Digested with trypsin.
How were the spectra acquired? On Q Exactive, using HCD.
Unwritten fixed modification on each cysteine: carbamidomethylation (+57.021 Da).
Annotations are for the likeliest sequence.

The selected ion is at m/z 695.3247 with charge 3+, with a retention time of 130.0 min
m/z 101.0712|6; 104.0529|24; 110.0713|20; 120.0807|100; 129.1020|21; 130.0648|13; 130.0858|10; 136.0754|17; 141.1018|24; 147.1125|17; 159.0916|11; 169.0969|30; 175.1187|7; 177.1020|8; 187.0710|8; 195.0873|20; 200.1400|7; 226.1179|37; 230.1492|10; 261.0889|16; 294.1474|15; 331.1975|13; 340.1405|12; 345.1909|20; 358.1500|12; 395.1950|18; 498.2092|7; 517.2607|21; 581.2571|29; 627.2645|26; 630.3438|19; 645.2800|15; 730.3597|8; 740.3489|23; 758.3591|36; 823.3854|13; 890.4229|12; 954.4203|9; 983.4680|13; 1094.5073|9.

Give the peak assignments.
m/z 147.1125: y_1 +K
m/z 294.1474: y_2 +M(ox)
m/z 395.1950: y_3 +T
m/z 581.2571: y_5 +GE
m/z 823.3854: y_7 +EL
m/z 954.4203: y_8 +M
m/z 195.0873: b_2 +HG
m/z 358.1500: b_3 +Y
m/z 645.2800: b_5 +WT
m/z 758.3591: b_6 +L
m/z 983.4680: b_9 +PAG
m/z 129.1020: y_1-H2O
m/z 130.0858: y_1-NH3
m/z 230.1492: y_2-CH4SO
m/z 331.1975: y_3-CH4SO
m/z 517.2607: y_5-CH4SO
m/z 630.3438: y_6-CH4SO
m/z 890.4229: y_8-CH4SO
m/z 340.1405: b_3-H2O
m/z 627.2645: b_5-H2O
m/z 740.3489: b_6-H2O
m/z 730.3597: a_6
m/z 141.1018: int(PA-CO)
m/z 169.0969: int(PA)
m/z 187.0710: int(GE)
m/z 226.1179: int(PAG)
m/z 261.0889: int(ME)
m/z 104.0529: M immonium
m/z 110.0713: H immonium
m/z 120.0807: F immonium
m/z 136.0754: Y immonium
m/z 159.0916: W immonium

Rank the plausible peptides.
#1 HGYWTLPAGFMELGETM(ox)K | 99%

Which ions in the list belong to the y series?
y1, y2, y3, y5, y7 and y8.

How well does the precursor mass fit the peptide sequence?
Taking 695.3254 as the calculated m/z, the error equals -1.0 ppm.

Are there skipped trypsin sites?
No missed sites.